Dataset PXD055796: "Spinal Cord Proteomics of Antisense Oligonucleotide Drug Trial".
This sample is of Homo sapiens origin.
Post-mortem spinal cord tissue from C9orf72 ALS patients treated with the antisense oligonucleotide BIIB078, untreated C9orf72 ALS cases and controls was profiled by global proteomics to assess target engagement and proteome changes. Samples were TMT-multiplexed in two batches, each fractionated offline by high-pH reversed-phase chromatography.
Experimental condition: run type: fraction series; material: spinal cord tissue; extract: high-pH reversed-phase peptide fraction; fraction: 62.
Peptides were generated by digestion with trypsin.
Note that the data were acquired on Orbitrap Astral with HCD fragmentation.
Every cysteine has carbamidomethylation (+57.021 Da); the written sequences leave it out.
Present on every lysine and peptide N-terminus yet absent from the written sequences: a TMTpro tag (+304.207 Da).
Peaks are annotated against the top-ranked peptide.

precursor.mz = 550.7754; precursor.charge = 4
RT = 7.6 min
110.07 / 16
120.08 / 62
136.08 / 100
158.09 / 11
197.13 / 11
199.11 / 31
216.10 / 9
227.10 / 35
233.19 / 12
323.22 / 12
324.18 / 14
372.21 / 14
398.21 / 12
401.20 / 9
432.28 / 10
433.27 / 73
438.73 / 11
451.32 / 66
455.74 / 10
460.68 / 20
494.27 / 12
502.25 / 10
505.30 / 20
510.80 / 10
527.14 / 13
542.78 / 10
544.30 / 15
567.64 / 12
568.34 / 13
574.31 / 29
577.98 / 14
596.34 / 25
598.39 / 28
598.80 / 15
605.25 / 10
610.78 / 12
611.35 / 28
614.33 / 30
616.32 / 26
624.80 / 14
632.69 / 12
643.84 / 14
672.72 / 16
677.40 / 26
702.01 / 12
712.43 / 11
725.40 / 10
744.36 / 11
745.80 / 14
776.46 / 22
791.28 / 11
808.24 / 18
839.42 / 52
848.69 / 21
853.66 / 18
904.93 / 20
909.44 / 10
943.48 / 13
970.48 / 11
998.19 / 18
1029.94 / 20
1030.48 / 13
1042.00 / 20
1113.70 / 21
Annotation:
m/z 451.32: y1 +K
m/z 598.39: y2 +F
m/z 712.43: y3 +N
m/z 433.27: b2 +AG
m/z 596.34: b3 +Y
m/z 839.42: b5 +QD
m/z 970.48: b6 +M
m/z 568.34: a3
m/z 120.08: F immonium
m/z 136.08: Y immonium
Candidate: AGYQDMPEYENFK
P(correct): 99%
Molecular formula: C87[13C]14H148N18[15N]4O30S
Theoretical neutral mass: 2199.0804 Da
Error: -3.6 ppm
Matched intensity: 34%
Bond coverage: 7 of 12
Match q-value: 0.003
Organism: Homo sapiens
Residues the ladder does not order: A1-G2, Q4-D5, P7-E10